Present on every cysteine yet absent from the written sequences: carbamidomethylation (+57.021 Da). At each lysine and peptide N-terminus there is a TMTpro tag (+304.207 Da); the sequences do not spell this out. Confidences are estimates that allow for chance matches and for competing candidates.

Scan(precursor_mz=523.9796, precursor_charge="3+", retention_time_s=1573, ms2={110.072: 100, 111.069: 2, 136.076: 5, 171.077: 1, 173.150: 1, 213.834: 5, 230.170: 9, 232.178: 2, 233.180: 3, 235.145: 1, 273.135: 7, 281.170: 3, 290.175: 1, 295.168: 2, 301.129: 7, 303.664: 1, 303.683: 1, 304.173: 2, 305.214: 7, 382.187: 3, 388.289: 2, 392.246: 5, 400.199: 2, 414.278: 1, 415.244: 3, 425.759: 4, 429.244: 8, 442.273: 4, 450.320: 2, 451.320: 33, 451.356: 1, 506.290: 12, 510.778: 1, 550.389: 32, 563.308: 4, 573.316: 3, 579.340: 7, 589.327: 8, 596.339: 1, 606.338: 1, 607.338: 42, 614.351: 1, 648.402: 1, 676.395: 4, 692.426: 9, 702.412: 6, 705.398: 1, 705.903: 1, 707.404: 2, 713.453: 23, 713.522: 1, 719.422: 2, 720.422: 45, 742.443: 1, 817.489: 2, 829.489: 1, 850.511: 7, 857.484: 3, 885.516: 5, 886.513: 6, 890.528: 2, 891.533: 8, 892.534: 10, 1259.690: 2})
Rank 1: SNTLHYVK (confidence 99%)
Chemical formula: C59[13C]14H118N14[15N]4O19
Theoretical neutral mass: 1568.9172 Da
Explained intensity: 77%
Backbone bonds with an ion: 7 of 7
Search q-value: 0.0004
Protein match: Xaa-Pro aminopeptidase 3 (XPNPEP3, Q9NQH7)
Species: Homo sapiens
Measured neutral mass: 1568.917 Da
Fragment ions: {"imm H": 110.07, "imm Y": 136.08, "HY-CO internal": 273.14, "HY internal": 301.13, "tag ion": 305.21, "b1": 392.25, "HYV internal": 400.20, "y4++": 425.76, "b5++": 429.24, "y1": 451.32, "b2": 506.29, "b6++": 510.78, "y2": 550.39, "a3": 579.34, "b3-H2O": 589.33, "b3": 607.34, "a4": 692.43, "b4-H2O": 702.41, "y3": 713.45, "b4": 720.42, "a5": 829.49, "y4": 850.51, "b5": 857.48}

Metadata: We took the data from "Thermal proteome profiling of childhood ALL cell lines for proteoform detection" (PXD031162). In terms of species, the sample is from Homo sapiens. Cells heated 3 min at 8 temperatures (41–63 °C), freeze-thaw lysis, soluble fraction digested with Lys-C/trypsin, TMTpro 16-plex labeled (two cell lines per set), HiRIEF fractionation (pI 3-10), nanoLC C18 on Q Exactive HF, DDA top5 HCD. Sample details: material: cells; health: childhood B cell precursor acute lymphoblastic leukemia; extract: soluble protein after heat treatment; fraction: 56. enzyme=trypsin. How were the spectra acquired? On Q Exactive HF, using HCD.